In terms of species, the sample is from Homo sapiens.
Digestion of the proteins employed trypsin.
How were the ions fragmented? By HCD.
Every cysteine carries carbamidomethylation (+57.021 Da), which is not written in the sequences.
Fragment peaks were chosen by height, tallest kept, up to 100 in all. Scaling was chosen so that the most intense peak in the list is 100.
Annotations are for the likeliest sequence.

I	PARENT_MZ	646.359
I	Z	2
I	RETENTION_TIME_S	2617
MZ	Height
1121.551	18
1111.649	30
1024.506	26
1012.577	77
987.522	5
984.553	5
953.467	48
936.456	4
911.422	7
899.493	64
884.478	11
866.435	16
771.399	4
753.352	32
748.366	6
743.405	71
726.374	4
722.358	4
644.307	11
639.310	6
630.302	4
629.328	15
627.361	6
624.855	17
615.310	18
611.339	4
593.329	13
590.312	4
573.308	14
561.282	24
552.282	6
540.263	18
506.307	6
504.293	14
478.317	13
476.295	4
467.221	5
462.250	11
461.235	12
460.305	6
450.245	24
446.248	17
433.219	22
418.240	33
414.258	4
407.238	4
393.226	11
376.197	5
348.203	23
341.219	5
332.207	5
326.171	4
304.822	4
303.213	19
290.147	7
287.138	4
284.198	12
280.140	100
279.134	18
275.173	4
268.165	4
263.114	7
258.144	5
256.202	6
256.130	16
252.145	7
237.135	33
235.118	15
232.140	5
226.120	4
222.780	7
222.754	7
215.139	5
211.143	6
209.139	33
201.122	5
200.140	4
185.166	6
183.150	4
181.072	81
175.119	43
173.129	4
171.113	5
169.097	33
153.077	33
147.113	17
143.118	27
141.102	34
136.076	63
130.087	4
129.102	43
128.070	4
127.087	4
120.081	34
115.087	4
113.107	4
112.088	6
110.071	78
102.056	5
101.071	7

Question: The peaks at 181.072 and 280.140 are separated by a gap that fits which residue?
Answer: It works out to 99.068, which fits valine (V) (residue mass 99.068).

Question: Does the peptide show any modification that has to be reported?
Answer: Yes, it bears carbamylation on the N-terminus.

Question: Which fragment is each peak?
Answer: 147.11 (y1+ +K); 303.21 (y2+ +R); 418.24 (y3+ +D); 743.41 (y6+ +PLD); 899.49 (y8+ +GV); 1012.58 (y9+ +L); 1111.65 (y10+ +V); 181.07 (b1+ +[+43.0058]-H); 280.14 (b2+ +V); 393.23 (b3+ +L); 450.25 (b4+ +G); 573.31 (b10++); 129.10 (y1-H2O+); 130.09 (y1-NH3+); 629.33 (y5-NH3+); 726.37 (y6-NH3+); 153.08 (a1+); 252.15 (a2+); 143.12 (int. LG-CO); 171.11 (int. LG); 183.15 (int. PL-CO); 211.14 (int. PL); 326.17 (int. PLD); 110.07 (immonium H); 112.09 (immonium R-NH3)

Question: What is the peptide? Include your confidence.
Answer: [+43.0058]-HVLGVPLDDRK (confidence 99%)

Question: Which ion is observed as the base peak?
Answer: The ion b2+ gives the peak at m/z 280.140; it corresponds to the first 2 residues (HV), charge 1+.